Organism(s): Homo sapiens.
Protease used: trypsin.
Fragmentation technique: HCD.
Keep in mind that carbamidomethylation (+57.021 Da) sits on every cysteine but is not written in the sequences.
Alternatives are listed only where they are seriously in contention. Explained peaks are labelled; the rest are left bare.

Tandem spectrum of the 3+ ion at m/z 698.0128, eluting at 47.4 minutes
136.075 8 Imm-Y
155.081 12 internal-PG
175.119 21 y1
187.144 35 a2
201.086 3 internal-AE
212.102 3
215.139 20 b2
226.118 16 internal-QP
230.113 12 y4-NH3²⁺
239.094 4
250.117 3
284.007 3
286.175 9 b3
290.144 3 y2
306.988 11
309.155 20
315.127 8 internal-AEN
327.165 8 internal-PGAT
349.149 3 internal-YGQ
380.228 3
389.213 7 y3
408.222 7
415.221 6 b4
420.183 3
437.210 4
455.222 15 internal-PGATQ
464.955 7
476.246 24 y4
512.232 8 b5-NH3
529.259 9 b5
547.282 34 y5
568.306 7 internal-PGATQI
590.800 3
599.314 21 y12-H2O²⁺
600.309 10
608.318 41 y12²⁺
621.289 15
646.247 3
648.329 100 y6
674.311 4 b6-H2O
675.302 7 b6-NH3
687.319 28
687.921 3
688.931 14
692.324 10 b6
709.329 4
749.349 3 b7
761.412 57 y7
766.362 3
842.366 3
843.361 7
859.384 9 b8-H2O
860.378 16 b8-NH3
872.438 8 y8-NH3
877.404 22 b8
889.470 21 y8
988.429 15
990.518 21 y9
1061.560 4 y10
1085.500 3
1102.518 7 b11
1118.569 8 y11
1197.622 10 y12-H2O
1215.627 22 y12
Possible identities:
1. TLAENYGQPGATQITASVDR (0.99)
Formula: C88H142N26O33
Cleavages seen: 18 of 19
Species: Homo sapiens
Stretches of unproven order: T1-L2